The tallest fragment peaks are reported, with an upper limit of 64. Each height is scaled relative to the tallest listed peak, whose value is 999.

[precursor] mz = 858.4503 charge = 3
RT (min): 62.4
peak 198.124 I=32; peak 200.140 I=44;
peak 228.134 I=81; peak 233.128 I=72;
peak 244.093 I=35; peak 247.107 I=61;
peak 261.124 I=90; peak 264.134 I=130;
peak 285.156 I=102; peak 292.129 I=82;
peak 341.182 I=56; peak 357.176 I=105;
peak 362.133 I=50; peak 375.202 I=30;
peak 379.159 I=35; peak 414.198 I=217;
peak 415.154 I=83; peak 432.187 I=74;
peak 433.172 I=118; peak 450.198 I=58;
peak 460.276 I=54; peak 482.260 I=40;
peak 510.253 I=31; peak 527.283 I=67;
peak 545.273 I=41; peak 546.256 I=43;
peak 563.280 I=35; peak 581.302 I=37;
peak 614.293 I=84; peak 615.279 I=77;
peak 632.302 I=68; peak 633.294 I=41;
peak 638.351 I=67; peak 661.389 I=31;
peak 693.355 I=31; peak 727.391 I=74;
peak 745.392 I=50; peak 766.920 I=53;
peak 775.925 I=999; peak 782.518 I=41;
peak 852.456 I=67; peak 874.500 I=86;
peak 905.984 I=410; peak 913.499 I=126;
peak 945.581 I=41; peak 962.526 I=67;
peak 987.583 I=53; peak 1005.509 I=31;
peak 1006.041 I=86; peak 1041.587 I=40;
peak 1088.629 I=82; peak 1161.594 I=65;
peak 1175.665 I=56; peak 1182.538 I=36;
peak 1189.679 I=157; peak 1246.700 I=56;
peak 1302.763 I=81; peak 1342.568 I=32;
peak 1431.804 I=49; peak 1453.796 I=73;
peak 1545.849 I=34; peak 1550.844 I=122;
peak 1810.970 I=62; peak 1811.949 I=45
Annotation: [(460.276, "y4"), (913.499, "y8"), (1041.587, "y9"), (1453.796, "y13"), (1550.844, "y14"), (775.925, "y14++"), (1810.970, "y16"), (905.984, "y16++"), (962.526, "y17++"), (1006.041, "y18++"), (292.129, "b2"), (379.159, "b3"), (450.198, "b4"), (563.280, "b5"), (766.920, "y14-H2O++"), (362.133, "b3-NH3"), (432.187, "b4-H2O"), (433.172, "b4-NH3"), (545.273, "b5-H2O"), (546.256, "b5-NH3"), (632.302, "b6-H2O"), (633.294, "b6-NH3"), (745.392, "b7-H2O"), (1005.509, "b9-H2O"), (264.134, "a2"), (852.456, "parent-H2O+++"), (233.128, "PY-CO internal"), (261.124, "PY internal"), (357.176, "QLD internal"), (510.253, "PPDTV internal"), (638.351, "PPDTVK internal")]
Interpretation: QYSAISIPYPPDTVKPQLDALEK (90%)
Elemental formula: C118H185N27O37; Calculated monoisotopic mass: 2572.3425 Da; Precursor mass error: -5.2 ppm; Share of listed intensity explained: 62%; Bonds covered: 11 of 22; Protein's organism: Psylliodes chrysocephalus

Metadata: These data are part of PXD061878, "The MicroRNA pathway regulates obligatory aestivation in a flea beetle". Origin (species): Psylliodes chrysocephalus. Conditions of this sample: material: whole body, adult females (pool of 4). Peptides were generated by digestion with trypsin. Instrument used: Q Exactive. Fragmentation used: HCD.